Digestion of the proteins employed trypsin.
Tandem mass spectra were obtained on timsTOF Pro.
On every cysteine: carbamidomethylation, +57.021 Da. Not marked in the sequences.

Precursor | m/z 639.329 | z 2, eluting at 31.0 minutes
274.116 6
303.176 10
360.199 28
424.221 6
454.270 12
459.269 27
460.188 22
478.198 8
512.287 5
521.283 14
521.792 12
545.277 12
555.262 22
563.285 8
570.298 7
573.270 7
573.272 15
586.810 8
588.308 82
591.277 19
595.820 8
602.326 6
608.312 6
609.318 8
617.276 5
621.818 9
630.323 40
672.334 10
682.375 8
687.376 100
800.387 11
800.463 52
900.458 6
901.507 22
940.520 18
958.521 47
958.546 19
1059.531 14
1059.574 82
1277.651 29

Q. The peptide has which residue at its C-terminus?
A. Arginine [R].

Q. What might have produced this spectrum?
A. SMTGTLVEVGAGR
How sure: high

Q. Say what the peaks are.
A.
- 303.176: y3
- 360.199: y4
- 459.269: y5
- 460.188: b5-H2O
- 478.198: b5
- 521.283: y11-H2O²⁺
- 563.285: a6
- 570.298: y6-H2O
- 573.270: b6-H2O
- 586.810: y12-H2O²⁺
- 588.308: y6
- 591.277: b6
- 595.820: y12²⁺
- 630.323: parent-H2O²⁺
- 672.334: b7-H2O
- 687.376: y7
- 800.463: y8
- 900.458: b9-H2O
- 901.507: y9
- 940.520: y10-H2O
- 958.521: y10
- 1059.574: y11
- 1277.651: parent

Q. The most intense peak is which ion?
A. The peak at m/z 687.376 is assigned to y7, which represents the last 7 residues (VEVGAGR), charge 1+.

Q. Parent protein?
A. tRNA pseudouridine synthase A (truA, B8GYF0), residues 199 to 211.

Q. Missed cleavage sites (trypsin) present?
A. No, none.

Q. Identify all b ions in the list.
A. b5 and b6.